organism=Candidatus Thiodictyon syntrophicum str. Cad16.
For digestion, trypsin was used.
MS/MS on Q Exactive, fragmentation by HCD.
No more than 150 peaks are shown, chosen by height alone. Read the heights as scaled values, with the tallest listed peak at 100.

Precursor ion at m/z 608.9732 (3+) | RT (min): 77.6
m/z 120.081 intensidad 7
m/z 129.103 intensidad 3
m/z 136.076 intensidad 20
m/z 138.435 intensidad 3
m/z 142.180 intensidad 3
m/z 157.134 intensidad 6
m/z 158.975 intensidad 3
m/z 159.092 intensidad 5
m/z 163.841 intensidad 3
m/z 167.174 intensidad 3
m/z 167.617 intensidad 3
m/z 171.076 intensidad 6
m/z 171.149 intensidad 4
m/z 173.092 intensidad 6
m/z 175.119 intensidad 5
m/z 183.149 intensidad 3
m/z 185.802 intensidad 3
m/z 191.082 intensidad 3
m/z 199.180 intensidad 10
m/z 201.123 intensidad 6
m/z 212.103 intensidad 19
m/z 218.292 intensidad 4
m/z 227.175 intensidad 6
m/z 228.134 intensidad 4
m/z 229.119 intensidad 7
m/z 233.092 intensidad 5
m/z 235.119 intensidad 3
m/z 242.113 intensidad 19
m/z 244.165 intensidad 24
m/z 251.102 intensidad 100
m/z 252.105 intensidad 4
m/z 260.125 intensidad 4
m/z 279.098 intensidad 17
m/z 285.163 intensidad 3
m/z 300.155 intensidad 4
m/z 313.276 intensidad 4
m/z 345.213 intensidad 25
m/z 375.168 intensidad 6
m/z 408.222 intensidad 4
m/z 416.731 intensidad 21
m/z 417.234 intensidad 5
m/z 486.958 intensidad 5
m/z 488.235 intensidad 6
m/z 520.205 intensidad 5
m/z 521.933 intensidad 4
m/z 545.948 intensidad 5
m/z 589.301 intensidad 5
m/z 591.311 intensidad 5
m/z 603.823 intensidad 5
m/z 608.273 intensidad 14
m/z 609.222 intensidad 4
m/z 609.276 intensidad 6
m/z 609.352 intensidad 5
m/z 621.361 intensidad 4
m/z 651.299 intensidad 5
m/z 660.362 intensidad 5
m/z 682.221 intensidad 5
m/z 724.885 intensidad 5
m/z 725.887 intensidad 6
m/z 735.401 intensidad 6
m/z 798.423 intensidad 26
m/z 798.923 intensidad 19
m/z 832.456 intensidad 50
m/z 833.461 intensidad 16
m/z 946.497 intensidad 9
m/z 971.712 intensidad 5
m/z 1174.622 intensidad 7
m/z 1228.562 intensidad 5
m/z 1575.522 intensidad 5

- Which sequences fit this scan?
  DYSTAIDINPNYITPK
Confidence in the match: 0.99
Next best: -

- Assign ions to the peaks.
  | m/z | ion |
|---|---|
| 129.103 | y1-H2O |
| 136.076 | imm(Y) |
| 173.092 | int. TA |
| 201.123 | int. ID-CO |
| 212.103 | int. NP |
| 228.134 | int. IN |
| 229.119 | int. ID |
| 242.113 | int. STA-H2O |
| 244.165 | y2 |
| 251.102 | a2 |
| 252.105 | a2 iso1 |
| 260.125 | int. STA |
| 279.098 | b2 |
| 300.155 | int. AID |
| 345.213 | y3 |
| 375.168 | int. PNY |
| 408.222 | y7-NH3 2+ |
| 416.731 | y7 2+ |
| 417.234 | y7 2+ iso1 |
| 520.205 | b5-H2O |
| 589.301 | int. PNYIT |
| 621.361 | y5 |
| 651.299 | b6 |
| 735.401 | y6 |
| 832.456 | y7 |
| 833.461 | y7 iso1 |
| 946.497 | y8 |